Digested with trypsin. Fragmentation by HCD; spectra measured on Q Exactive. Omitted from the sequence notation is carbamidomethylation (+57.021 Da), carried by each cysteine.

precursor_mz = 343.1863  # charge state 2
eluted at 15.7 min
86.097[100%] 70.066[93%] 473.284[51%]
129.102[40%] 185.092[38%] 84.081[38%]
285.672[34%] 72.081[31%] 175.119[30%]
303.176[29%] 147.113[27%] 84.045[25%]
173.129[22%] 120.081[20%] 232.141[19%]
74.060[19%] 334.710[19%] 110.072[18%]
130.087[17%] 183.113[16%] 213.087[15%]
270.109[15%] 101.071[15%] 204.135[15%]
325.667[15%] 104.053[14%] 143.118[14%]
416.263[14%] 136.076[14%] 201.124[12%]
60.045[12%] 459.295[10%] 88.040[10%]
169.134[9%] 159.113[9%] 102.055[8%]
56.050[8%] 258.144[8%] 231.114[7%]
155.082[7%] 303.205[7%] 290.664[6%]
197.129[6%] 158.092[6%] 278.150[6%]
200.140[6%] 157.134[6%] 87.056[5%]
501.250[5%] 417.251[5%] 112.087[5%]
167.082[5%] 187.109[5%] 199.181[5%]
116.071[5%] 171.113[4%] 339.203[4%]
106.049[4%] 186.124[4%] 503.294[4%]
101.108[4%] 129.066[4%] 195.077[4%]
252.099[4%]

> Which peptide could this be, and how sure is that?
#1 DPGLAGR - 99%

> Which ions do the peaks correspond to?
70.066 is immonium P, 86.097 is immonium L/I, 88.040 is a1, 101.071 is internal-AG-CO, 112.087 is immonium R-NH3, 129.066 is internal-AG, 143.118 is internal-GL-CO, 155.082 is internal-PG, 158.092 is y1-NH3, 171.113 is internal-GL, 175.119 is y1, 185.092 is a2, 195.077 is b2-H2O, 213.087 is b2, 232.141 is y2, 252.099 is b3-H2O, 270.109 is b3, 285.672 is y6++, 303.176 is y3, 339.203 is internal-PGLA, 416.263 is y4, 473.284 is y5

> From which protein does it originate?
MAP kinase-activating death domain protein (Madd, Q80U28), residues 1070 to 1076.

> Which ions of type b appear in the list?
b2 and b3.